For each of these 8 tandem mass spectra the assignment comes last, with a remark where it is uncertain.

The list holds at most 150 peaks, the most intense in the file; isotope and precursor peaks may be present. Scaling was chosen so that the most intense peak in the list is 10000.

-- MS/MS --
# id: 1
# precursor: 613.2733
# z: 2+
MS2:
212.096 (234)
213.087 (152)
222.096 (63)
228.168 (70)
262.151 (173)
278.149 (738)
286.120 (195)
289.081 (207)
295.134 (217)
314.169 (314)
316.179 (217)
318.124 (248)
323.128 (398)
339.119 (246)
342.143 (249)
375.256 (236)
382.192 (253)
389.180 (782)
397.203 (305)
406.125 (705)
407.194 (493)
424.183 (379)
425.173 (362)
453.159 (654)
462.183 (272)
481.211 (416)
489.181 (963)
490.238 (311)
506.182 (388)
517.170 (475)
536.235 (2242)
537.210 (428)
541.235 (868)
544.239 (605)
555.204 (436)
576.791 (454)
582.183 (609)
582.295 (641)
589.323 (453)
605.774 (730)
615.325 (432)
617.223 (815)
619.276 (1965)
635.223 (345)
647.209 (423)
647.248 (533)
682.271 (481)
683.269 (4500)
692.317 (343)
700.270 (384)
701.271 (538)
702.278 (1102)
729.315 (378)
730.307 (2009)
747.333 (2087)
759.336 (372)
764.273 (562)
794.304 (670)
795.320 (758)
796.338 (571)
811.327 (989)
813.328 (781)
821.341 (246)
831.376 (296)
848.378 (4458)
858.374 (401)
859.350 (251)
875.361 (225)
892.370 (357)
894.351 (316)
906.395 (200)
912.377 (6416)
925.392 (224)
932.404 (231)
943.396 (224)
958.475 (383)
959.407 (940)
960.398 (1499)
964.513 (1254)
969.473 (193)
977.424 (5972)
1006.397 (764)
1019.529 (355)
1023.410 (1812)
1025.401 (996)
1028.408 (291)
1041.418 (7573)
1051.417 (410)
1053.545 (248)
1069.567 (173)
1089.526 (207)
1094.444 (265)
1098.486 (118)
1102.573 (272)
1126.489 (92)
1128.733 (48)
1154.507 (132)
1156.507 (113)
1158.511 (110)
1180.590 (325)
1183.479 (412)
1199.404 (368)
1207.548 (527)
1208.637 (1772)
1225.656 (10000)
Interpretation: ALETQM(ox)EEMK, probability 99%
Molecular formula: C49H84N12O20S2
Annotated peaks:
| m/z | ion |
|---|---|
| 278.149 | y2 |
| 314.169 | b3 |
| 342.143 | y5++ |
| 389.180 | y3-H2O |
| 397.203 | b4-H2O |
| 406.125 | int. M(ox)EE |
| 407.194 | y3 |
| 536.235 | y4 |
| 619.276 | y5-CH4SO |
| 683.269 | y5 |
| 747.333 | y6-CH4SO |
| 794.304 | y6-NH3 |
| 811.327 | y6 |
| 848.378 | y7-CH4SO |
| 912.377 | y7 |
| 977.424 | y8-CH4SO |
| 1023.410 | y8-H2O |
| 1041.418 | y8 |
| 1154.507 | y9 |

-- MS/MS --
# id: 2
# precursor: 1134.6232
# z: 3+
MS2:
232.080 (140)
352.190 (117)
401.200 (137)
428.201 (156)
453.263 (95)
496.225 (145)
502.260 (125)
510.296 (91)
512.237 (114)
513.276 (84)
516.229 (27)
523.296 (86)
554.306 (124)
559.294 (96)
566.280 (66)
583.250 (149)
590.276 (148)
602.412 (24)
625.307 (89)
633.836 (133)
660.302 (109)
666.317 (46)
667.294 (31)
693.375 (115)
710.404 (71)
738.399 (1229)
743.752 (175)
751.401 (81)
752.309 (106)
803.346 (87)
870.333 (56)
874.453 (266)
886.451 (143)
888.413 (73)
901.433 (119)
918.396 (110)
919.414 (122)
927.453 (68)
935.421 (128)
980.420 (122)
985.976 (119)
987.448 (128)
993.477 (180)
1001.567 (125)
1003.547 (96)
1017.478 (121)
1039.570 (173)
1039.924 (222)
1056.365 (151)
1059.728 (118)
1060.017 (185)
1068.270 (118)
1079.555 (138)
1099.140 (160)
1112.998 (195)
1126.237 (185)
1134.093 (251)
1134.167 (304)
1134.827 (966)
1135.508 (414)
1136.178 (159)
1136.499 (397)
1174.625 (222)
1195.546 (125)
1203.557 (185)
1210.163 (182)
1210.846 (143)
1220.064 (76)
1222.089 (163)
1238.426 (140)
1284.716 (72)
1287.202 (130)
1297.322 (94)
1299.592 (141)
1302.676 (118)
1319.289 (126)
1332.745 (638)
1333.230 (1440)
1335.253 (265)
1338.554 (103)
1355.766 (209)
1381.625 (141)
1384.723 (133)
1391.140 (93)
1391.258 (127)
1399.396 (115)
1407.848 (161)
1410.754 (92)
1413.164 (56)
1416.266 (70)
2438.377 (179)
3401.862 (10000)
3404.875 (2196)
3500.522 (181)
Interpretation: SPTPELIPEPIPEPIPEPIPEPIREPPPPVK, probability 60%
Annotated peaks:
| m/z | ion |
|---|---|
| 512.237 | b5 |
| 625.307 | b6 |
| 710.404 | a7 |
| 738.399 | b7 |
| 1001.567 | y18++ |
| 1174.625 | b11 |
| 1332.745 | y24++ |
| 1355.766 | y12 |
| 1384.723 | b25++ |
| 2438.377 | y22 |
| 3401.862 | parent |

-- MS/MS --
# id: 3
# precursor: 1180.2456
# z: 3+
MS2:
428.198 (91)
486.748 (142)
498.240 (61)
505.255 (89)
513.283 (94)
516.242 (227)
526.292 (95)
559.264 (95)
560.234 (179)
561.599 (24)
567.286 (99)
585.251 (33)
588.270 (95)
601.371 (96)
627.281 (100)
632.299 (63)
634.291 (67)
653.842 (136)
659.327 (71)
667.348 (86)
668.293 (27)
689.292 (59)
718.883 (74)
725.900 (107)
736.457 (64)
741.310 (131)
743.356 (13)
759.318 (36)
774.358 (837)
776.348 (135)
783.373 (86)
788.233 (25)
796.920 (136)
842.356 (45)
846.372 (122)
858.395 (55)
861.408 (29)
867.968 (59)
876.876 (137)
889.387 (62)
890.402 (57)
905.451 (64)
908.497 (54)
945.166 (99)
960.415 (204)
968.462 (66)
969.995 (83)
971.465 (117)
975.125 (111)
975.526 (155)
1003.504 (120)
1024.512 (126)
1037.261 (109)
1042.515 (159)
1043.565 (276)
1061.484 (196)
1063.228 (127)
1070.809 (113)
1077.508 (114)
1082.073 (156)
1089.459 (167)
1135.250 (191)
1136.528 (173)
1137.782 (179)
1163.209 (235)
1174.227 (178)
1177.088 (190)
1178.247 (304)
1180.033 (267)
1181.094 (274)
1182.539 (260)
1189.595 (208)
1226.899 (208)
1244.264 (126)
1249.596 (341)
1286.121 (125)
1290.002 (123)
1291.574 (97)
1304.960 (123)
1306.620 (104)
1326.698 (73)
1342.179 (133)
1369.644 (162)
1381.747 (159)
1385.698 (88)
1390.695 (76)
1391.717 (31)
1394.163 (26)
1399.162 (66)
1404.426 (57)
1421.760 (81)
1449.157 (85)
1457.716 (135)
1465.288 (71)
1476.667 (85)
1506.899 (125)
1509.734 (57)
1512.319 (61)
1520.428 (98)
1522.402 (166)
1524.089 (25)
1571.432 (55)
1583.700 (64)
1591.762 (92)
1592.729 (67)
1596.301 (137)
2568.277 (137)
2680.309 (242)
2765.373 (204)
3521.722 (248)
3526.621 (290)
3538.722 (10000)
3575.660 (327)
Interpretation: ATGSAQDGAVIAPSRPLGDALTLSEAEADPGDGLC(cam)R, probability 60%
Annotated peaks:
| m/z | ion |
|---|---|
| 505.255 | y4 |
| 516.242 | b6 |
| 741.310 | b9-H2O |
| 759.318 | b9 |
| 774.358 | y7 |
| 796.920 | b17++ |
| 858.395 | b10 |
| 889.387 | y8 |
| 960.415 | y9 |
| 971.465 | b11 |
| 1024.512 | b12-H2O |
| 1042.515 | b12 |
| 1082.073 | b23++ |
| 1089.459 | y10 |
| 1174.227 | parent-H2O+++ |
| 1390.695 | y27++ |
| 2568.277 | y25 |
| 2765.373 | b29 |
| 3538.722 | parent |

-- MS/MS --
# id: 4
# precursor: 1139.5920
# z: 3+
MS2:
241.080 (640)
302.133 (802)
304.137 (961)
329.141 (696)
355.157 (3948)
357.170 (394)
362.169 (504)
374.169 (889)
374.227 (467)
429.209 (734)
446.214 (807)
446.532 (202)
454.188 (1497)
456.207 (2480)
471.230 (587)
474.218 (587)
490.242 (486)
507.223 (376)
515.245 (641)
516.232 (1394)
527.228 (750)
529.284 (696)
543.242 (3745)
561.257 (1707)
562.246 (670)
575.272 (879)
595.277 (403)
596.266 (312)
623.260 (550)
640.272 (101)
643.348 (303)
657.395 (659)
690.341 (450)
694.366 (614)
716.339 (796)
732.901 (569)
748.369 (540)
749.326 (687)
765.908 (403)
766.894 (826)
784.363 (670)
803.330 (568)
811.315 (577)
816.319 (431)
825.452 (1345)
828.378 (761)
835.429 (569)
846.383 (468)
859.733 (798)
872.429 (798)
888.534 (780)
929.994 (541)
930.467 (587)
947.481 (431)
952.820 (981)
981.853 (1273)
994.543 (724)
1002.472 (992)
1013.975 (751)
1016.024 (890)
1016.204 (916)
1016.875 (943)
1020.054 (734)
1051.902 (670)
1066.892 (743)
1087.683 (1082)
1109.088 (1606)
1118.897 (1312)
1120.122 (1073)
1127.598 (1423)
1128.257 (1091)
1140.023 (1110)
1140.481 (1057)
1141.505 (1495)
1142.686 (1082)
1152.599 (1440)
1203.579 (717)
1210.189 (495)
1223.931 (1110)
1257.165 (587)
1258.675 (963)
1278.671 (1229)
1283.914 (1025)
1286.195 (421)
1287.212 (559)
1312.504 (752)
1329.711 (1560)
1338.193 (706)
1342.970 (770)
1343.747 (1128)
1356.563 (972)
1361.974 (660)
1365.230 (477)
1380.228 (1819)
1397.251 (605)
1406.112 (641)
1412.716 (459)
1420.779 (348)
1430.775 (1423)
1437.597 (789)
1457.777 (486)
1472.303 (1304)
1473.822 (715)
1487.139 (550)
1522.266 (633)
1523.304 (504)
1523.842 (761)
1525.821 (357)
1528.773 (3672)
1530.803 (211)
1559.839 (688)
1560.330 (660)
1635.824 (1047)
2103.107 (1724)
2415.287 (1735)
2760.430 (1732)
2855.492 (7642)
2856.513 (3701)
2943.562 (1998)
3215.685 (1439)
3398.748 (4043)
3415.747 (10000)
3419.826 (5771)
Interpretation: AETATSPTSGVISLAATTTKPPGSGQVAAAM(ox)IGSAAK, probability 90%
Molecular formula: C144H246N40O53S
Annotated peaks:
| m/z | ion |
|---|---|
| 302.133 | b3 |
| 355.157 | b4-H2O |
| 456.207 | b5-H2O |
| 474.218 | b5 |
| 543.242 | b6-H2O |
| 561.257 | b6 |
| 828.378 | b9-H2O |
| 835.429 | y9 |
| 846.383 | b9 |
| 929.994 | y20++ |
| 1002.472 | b11 |
| 1016.024 | y22++ |
| 1286.195 | y28++ |
| 1329.711 | y29++ |
| 1380.228 | y30++ |
| 1472.303 | y32++ |
| 1528.773 | y17 |
| 1635.824 | b36++ |
| 2415.287 | y26 |
| 2943.562 | y32 |

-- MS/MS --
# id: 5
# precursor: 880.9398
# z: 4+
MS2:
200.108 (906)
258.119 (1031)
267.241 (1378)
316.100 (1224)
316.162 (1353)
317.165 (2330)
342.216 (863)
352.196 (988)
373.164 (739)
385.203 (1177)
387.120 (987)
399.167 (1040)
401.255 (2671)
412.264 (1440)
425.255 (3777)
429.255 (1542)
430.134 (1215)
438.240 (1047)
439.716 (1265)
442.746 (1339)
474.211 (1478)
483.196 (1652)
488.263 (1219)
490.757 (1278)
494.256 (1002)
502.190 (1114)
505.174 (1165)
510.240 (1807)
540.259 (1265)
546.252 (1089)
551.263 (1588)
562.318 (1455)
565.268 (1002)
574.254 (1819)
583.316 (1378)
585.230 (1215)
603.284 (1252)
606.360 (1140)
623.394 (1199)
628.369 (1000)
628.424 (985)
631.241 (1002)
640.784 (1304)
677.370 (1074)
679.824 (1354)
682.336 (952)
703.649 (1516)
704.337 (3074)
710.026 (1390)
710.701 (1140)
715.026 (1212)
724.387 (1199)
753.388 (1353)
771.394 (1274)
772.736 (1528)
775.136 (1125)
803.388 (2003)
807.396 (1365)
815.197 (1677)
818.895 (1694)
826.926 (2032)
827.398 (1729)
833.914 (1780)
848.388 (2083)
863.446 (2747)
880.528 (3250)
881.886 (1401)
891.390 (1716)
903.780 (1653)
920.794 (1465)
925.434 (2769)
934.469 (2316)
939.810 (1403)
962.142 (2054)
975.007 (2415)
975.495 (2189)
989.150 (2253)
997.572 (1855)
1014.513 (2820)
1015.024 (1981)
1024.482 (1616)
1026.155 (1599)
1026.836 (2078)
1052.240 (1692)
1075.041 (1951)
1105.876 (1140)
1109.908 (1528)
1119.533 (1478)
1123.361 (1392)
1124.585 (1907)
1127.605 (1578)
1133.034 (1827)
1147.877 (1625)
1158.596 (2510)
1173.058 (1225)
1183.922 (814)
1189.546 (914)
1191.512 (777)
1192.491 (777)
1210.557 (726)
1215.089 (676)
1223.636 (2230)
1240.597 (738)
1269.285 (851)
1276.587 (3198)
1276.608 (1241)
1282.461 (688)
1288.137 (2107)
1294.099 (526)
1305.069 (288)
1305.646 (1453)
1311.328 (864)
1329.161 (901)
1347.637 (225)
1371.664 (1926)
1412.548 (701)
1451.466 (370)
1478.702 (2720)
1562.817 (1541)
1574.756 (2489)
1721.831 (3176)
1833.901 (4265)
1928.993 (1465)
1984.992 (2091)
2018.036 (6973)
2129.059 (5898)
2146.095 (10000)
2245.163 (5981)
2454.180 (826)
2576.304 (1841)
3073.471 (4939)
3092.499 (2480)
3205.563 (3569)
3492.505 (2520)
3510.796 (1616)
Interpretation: MALIQM(ox)GSVEEAVQALIELHNHDLGENHHLR, probability 98%
Molecular formula: C150H242N46O48S2
Annotated peaks:
| m/z | ion |
|---|---|
| 316.162 | b3 |
| 401.255 | a4 |
| 425.255 | y3 |
| 429.255 | b4 |
| 488.263 | y8++ |
| 562.318 | y4 |
| 704.337 | b6 |
| 772.736 | y20+++ |
| 848.388 | b8 |
| 920.794 | y24+++ |
| 939.810 | y25+++ |
| 975.495 | y8 |
| 1158.596 | y20++ |
| 1210.557 | y10-NH3 |
| 1276.587 | b12 |
| 1371.664 | y24-H2O++ |
| 1478.702 | y12 |
| 1574.756 | b15 |
| 1833.901 | y15 |
| 1928.993 | y16-H2O |
| 2018.036 | y17 |
| 2129.059 | y18-NH3 |
| 2146.095 | y18 |
| 2245.163 | y19 |
| 3092.499 | y27 |
| 3205.563 | y28 |

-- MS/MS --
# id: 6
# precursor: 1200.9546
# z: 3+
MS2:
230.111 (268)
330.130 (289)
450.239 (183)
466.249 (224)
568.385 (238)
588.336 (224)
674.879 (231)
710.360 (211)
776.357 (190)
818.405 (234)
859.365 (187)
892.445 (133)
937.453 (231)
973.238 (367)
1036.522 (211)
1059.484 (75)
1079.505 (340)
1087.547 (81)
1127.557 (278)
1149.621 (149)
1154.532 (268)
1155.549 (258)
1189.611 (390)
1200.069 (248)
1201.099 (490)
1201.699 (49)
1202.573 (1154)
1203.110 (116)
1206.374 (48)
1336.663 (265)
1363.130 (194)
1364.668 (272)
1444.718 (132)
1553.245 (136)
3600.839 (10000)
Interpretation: GLVLIAFSQYLQKC(cam)SYDEHAKLVQEVTDFAK, probability 60%
Annotated peaks:
| m/z | ion |
|---|---|
| 674.879 | y12++ |
| 937.453 | y8 |
| 1036.522 | y9 |
| 1149.621 | y10 |
| 1336.663 | y22++ |
| 1553.245 | y26++ |
| 3600.839 | parent |

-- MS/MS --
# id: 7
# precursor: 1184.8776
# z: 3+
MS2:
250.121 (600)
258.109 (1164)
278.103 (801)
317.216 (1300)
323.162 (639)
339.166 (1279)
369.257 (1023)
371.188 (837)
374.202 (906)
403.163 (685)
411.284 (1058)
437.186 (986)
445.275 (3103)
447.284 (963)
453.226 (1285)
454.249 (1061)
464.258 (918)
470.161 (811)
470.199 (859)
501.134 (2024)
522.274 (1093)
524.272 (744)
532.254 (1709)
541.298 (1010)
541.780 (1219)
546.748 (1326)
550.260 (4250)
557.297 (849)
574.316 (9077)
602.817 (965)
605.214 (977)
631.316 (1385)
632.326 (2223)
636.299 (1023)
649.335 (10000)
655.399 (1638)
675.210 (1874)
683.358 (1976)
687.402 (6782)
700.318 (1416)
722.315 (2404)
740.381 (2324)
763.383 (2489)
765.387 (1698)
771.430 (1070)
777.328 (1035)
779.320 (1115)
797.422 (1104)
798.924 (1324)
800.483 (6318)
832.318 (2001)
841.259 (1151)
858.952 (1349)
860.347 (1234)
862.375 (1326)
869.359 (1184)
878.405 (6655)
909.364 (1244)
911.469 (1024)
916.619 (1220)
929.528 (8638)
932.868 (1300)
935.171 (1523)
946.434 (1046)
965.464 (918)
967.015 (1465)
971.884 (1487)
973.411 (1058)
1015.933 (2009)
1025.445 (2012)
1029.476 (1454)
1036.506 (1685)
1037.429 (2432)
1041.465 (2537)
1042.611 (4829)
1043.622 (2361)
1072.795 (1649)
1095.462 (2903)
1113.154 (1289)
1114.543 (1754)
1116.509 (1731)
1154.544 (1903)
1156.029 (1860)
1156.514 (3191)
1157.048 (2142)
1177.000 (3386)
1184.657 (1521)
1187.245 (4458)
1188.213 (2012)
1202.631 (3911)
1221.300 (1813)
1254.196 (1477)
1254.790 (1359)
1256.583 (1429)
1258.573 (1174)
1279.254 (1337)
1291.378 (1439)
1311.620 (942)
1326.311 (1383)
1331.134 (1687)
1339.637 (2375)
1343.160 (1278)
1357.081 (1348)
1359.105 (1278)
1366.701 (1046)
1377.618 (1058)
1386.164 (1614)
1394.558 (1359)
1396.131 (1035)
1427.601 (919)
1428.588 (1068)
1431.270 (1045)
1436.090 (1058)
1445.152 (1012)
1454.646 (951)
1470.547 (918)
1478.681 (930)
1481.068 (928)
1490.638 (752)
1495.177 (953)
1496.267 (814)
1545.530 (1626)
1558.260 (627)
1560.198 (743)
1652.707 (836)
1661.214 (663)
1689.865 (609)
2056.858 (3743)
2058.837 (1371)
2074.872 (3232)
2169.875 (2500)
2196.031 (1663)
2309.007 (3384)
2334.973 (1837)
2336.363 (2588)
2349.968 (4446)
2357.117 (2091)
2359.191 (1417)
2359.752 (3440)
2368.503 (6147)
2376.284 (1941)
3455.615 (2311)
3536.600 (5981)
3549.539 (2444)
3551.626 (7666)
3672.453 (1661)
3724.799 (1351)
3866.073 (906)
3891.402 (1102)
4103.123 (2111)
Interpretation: VTYWVNDYNSNSC(cam)DQNLNYC(cam)IELIEQVAK, probability 99%
Molecular formula: C154H230N40O53S2
Annotated peaks:
| m/z | ion |
|---|---|
| 317.216 | y3 |
| 403.163 | int. C(cam)IE |
| 437.186 | int. YC(cam)I |
| 445.275 | y4 |
| 522.274 | a4 |
| 532.254 | b4-H2O |
| 550.260 | b4 |
| 557.297 | y5-NH3 |
| 574.316 | y5 |
| 631.316 | b5-H2O |
| 649.335 | b5 |
| 683.358 | y11++ |
| 687.402 | y6 |
| 740.381 | y12++ |
| 763.383 | b6 |
| 800.483 | y7 |
| 878.405 | b7 |
| 929.528 | y8 |
| 1041.465 | b8 |
| 1042.611 | y9 |
| 1043.622 | y9 isotope |
| 1156.029 | y19++ |
| 1202.631 | y10 |
| 1256.583 | y21++ |
| 1689.865 | y14-NH3 |
| 2056.858 | b17-NH3 |
| 2169.875 | b18-H2O |

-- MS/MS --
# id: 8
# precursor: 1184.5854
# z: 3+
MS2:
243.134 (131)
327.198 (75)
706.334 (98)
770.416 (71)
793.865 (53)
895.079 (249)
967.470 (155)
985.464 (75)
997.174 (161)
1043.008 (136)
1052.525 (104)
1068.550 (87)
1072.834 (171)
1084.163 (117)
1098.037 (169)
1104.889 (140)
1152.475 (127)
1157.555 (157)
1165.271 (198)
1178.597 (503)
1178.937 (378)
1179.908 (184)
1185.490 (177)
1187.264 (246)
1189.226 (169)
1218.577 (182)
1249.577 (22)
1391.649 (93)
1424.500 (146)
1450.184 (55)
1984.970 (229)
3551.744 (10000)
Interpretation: EIVSDLIDSC(cam)MKNLHNITGVLMTDSDFVSAVK, probability 60%
Annotated peaks:
| m/z | ion |
|---|---|
| 243.134 | b2 |
| 770.416 | b7 |
| 967.470 | y9 |
| 1178.597 | parent-H2O+++ |
| 1178.937 | parent-H2O+++ isotope |
| 1391.649 | b12 |
| 3551.744 | parent |

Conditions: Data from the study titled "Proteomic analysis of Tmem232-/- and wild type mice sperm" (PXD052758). Derived from Mus musculus. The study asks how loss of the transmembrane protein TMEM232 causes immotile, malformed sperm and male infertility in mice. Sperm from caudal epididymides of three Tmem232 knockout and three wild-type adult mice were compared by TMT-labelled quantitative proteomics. Digestion was done with trypsin. Instrument for these spectra: timsTOF Pro. Peaks come from MaxQuant's processed lists, in which most multiply charged fragments are given as 1+.